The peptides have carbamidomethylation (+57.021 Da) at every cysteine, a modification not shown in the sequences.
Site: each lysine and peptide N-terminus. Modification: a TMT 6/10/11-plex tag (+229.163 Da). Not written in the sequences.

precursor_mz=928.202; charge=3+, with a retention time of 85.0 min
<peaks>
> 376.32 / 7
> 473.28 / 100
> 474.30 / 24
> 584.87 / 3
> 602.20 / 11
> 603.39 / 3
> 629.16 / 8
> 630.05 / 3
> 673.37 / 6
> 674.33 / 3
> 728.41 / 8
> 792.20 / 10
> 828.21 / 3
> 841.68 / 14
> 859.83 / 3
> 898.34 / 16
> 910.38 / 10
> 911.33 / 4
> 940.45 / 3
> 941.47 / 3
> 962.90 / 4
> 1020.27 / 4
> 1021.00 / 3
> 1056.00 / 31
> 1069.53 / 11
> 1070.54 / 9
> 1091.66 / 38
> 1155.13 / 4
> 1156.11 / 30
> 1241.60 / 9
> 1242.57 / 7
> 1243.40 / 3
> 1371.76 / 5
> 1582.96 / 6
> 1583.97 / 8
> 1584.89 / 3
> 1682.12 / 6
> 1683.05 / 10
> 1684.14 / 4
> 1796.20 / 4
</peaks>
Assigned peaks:
mz,ion
376.32,y1+
473.28,y2+
474.30,y2+ isotope
602.20,y3+
603.39,y3+ isotope
673.37,y4+
674.33,y4+ isotope
792.20,b13++
841.68,b14++
898.34,b15++
962.90,b16++
1020.27,b17++
1056.00,b18++
1069.53,b8+
1156.11,b20++
1241.60,b10+
1242.57,b10+ isotope
1582.96,b13+
1682.12,b14+
Interpretation: VLGLQDTITAELVVIEDAAEPK
Estimated confidence: 90%
Other contenders: none
Chemical formula: C119[13C]8H214N26[15N]2O40 | Calculated monoisotopic mass: 2781.5781 Da | Intensity explained: 69% | Bond coverage: 11 of 21 | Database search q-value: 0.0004

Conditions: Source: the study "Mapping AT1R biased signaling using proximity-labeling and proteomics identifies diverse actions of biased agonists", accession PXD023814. Sample from Homo sapiens. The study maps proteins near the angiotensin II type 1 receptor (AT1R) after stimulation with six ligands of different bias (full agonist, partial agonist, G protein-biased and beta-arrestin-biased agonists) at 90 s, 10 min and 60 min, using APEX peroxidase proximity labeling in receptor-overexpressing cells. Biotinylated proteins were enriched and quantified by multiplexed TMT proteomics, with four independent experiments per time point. Conditions of this sample: material: cells (streptavidin-enriched proximity-labeled proteins); genotype: doxycycline-inducible AT1R-APEX overexpression; extract: biotin-streptavidin enrichment; method: TMT multiplexed labeling, Orbitrap. Protease used: trypsin. Fragmentation was done with CID. MS2 resolution: low (0.5 m/z tolerance).